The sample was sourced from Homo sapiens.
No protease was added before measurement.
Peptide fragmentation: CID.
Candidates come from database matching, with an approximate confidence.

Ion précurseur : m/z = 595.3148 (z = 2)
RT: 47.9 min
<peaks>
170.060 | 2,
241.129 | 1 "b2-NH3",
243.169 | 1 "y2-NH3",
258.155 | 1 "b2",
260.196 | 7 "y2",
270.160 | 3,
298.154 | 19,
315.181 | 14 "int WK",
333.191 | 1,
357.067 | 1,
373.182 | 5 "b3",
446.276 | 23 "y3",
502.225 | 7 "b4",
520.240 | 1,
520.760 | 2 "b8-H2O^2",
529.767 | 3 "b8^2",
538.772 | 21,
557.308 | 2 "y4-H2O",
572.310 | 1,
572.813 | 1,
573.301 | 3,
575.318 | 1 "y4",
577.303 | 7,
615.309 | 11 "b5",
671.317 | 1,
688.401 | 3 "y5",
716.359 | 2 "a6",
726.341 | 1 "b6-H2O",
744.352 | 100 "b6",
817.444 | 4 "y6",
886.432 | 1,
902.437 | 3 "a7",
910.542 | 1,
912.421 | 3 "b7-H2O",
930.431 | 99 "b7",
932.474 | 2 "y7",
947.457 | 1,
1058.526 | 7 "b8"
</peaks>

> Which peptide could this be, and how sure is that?
TRDELEWKL [0.99]